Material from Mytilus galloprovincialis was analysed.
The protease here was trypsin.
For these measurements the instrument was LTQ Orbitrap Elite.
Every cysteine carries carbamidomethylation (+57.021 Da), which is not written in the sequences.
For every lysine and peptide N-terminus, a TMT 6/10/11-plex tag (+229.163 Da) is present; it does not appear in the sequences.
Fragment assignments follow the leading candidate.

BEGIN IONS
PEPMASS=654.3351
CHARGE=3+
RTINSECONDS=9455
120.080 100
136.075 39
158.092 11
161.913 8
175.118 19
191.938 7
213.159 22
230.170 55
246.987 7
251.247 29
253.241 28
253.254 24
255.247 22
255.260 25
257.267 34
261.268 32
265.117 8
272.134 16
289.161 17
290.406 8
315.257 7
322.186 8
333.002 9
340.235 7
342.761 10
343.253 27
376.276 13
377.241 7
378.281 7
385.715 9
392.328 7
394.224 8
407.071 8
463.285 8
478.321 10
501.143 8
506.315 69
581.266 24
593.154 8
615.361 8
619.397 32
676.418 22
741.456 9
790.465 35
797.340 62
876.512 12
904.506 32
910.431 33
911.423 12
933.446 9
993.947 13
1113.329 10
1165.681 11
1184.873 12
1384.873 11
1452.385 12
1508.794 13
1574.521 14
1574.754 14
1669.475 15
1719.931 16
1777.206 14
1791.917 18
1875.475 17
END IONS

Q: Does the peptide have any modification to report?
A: Modifications to report: none.

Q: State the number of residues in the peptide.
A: It contains 15 residues.

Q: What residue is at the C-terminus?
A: Arginine, i.e. R.

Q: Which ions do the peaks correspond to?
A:
ion	m/z
immonium F	120.080
immonium Y	136.075
y1-NH3	158.092
y1	175.118
tag ion	230.170
y3-NH3	272.134
y3	289.161
a1	315.257
b1	343.253
a2	478.321
b2	506.315
y5	581.266
b3	619.397
b4	676.418
b5	790.465
y7	797.340
a6	876.512
b6	904.506
y8	910.431

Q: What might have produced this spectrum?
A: LYIGNNFLSEYEGGR
Match confidence: 99%

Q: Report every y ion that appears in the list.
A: y1, y3, y5, y7 and y8.

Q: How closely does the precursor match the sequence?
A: We calculate m/z 654.3371, so the error is -3.0 ppm.